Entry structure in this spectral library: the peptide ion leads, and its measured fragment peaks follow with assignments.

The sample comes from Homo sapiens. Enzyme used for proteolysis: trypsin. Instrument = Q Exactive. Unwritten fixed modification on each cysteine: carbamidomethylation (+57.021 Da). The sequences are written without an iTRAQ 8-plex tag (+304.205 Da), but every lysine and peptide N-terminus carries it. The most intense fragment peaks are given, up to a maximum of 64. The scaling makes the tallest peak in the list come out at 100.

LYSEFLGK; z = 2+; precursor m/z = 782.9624
101.07=7
102.06=5 [immonium E]
110.07=23
130.07=7
136.08=23 [immonium Y]
139.09=11
141.09=25
141.10=11
143.10=40
143.11=8
145.10=49
145.11=18
147.11=29
149.12=10
159.09=17
159.10=9
160.09=11
161.11=13
162.09=13
163.10=18
163.11=19
165.12=5
175.12=13
188.11=7
201.18=100
203.18=40
205.19=16
219.19=52
221.19=19
223.20=8
232.14=6
233.13=6
304.23=14
305.21=39
376.29=9
390.30=14 [a1]
404.28=42
418.29=68 [b1]
420.24=10
433.27=7
451.32=65 [y1]
475.32=23
491.27=7
508.34=16 [y2]
531.38=9
546.35=23
550.38=8
553.36=7 [a2]
581.36=13 [b2]
582.86=6
618.41=7
621.43=6 [y3]
659.44=10
768.49=6 [y4]
787.50=6
797.43=12 [b4]
901.54=8
944.50=7 [b5]
984.57=6 [y6]
1014.63=8
1147.64=8 [y7]
1259.81=8
1260.73=13
1261.62=13
Certainty: secure, 99%

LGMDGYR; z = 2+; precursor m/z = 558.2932
102.06=6
110.07=7
129.10=6
136.08=46 [immonium Y]
139.09=14
141.09=28
141.10=12
143.10=33
145.10=34
145.11=16
147.08=11
147.11=33
149.12=10
157.10=8
158.09=15 [y1-NH3]
159.10=19
160.09=41
161.11=13
162.09=37
163.10=40
163.11=15
165.12=10
169.13=9
171.08=9
175.12=50 [y1]
188.11=7
193.10=12
201.18=100
202.18=8
203.18=46
205.19=16
219.19=46
221.19=18
223.20=8
304.23=14
305.21=29 [intact tag]
321.16=8 [y2-NH3]
339.20=15
360.17=7
362.23=36
376.24=17
376.29=8
395.20=73 [y3]
404.28=50
418.30=20 [b1]
424.22=7
447.32=14 [a2]
451.32=51
475.32=56 [b2]
504.31=18
562.35=9
566.35=9
645.38=38
666.37=22
698.29=18 [y6]
713.41=16
721.38=11 [b4]
778.40=8 [b5]
811.37=34
812.36=9
812.50=25
813.49=6
898.51=8
911.44=17
Certainty: probable, 95%

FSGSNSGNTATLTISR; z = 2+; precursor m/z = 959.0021
127.09=24
139.09=11
141.09=16
141.10=29
143.10=32
143.11=11
145.10=45
145.11=19
147.11=35
155.08=35
158.09=11 [y1-NH3]
162.09=11
163.10=11
163.11=16
165.12=11
169.10=11
171.08=11
175.12=41 [y1]
183.15=16
201.18=100
203.18=27
219.19=48
221.19=12
226.12=22
245.12=14 [y2-NH3]
252.13=20
262.15=17 [y2]
304.23=15
305.21=30 [intact tag]
362.23=15
375.24=15 [y3]
424.28=35 [a1]
434.28=16
451.32=21
452.28=67 [b1]
476.28=17 [y4]
477.26=45
521.30=16 [b2-H2O]
539.31=17 [b2]
548.29=19
569.78=11
589.37=13 [y5]
605.32=48
606.31=11
633.34=12
690.42=18
692.42=63
702.37=14
761.45=13 [y7]
776.45=15
797.41=13 [b5]
811.40=11
820.48=22
862.50=13 [y8]
872.44=27
950.50=17 [p-NH3^2]
1033.57=20 [y10]
1040.53=15
1097.56=19
1120.59=13 [y11]
1322.66=12
1378.70=20 [y14]
1465.73=42 [y15]
1612.79=69
Certainty: secure, 99%

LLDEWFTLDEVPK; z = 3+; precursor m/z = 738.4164
102.06=9 [immonium E]
104.05=11
110.07=6
130.07=9
136.08=8
139.09=6
141.09=10
141.10=5
143.10=13
145.10=11
145.11=6
147.11=13
159.09=31 [immonium W]
169.13=13
175.12=18
187.14=13
197.13=6
201.12=5
201.18=33
203.18=15
205.19=9
215.14=8
219.19=26
221.19=11
223.20=6
229.12=12
231.11=7
245.08=16
249.12=7
255.09=5
274.69=19 [y2^2]
305.21=16 [intact tag]
330.17=10 [int. TLD]
358.16=6 [int. LDE]
390.30=6 [a1]
418.29=42 [b1]
433.27=10
439.24=7
451.32=41 [y1]
489.33=12
531.38=13 [b2]
547.37=6
548.37=100 [y2]
620.37=8
635.33=15
646.40=25 [b3]
647.42=8
692.37=6
734.39=7
747.45=5 [a4]
748.43=8
775.45=39 [b4]
831.45=39
863.46=7
877.47=21
933.53=8 [a5]
934.51=5
944.54=7
961.53=26 [b5]
1024.54=15
1049.56=7
1108.60=10 [b6]
1155.58=9
1191.64=9 [b7-H2O]
Certainty: secure, 99%

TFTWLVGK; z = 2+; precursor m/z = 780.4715
102.06=10
110.07=22
129.10=8
136.08=64
139.09=12
141.09=22
141.10=16
143.10=34
145.10=34
145.11=20
147.11=27
149.12=9
157.10=10
159.09=19 [immonium W]
159.10=10
160.09=9
161.11=11
162.09=10
163.10=12
163.11=12
173.13=10
175.12=9
201.13=8
201.18=100
203.18=49
205.19=21
217.08=8
219.19=55
221.19=24
223.20=11
227.10=7
259.09=9
305.21=23 [intact tag]
362.23=12
388.25=27
406.26=16 [b1]
418.29=13
419.25=15
420.24=13
451.32=65 [y1]
452.27=9
508.34=33 [y2]
525.33=7 [a2]
532.34=14
535.33=7
553.33=14 [b2]
564.40=19
607.41=14 [y3]
610.35=12
620.36=7
635.44=19
636.36=12 [b3-H2O]
654.37=15 [b3]
660.40=70
720.50=8
723.44=8
734.51=12
812.46=10 [a4]
828.49=9
840.45=16 [b4]
852.47=11
953.53=13 [b5]
1044.56=17
1255.74=10
Certainty: secure, 99%